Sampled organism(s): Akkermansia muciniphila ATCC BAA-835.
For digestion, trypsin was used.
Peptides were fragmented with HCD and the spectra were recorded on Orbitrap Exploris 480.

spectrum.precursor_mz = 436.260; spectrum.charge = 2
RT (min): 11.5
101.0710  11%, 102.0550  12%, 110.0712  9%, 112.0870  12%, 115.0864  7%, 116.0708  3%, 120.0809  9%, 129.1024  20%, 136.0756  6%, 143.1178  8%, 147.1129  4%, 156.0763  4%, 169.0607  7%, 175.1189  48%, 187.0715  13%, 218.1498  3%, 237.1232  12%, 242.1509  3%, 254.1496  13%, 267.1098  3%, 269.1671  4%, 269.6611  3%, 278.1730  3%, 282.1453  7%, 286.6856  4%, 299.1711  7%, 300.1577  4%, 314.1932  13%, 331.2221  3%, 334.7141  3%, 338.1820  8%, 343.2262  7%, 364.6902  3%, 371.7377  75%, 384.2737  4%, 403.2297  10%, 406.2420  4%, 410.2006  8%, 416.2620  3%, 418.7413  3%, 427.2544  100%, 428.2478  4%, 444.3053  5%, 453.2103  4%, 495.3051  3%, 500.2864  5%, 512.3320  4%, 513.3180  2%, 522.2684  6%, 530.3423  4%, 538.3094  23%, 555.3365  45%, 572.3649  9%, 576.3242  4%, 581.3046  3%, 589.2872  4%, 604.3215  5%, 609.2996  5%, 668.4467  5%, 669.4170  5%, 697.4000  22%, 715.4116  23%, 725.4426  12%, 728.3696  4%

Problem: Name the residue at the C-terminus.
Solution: Arginine [R].

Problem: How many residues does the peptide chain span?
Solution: Peptide length = 7 residues.

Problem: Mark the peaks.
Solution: [(175.1189, "y1"), (331.2221, "y2"), (444.3053, "y3"), (572.3649, "y4"), (286.6856, "y4(2+)"), (343.2262, "y5(2+)"), (371.7377, "y6(2+)"), (187.0715, "b2"), (300.1577, "b3"), (697.4000, "b6"), (314.1932, "y2-NH3"), (555.3365, "y4-NH3"), (278.1730, "y4-NH3(2+)"), (334.7141, "y5-NH3(2+)"), (725.4426, "y6-NH3"), (169.0607, "b2-H2O"), (282.1453, "b3-H2O"), (410.2006, "b4-H2O"), (102.0550, "a1"), (427.2544, "p-H2O(2+)"), (242.1509, "int IQ"), (299.1711, "int GIQ"), (101.0710, "imm Q"), (112.0870, "imm R-NH3")]

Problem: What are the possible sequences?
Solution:
- EGIQLRR [99%]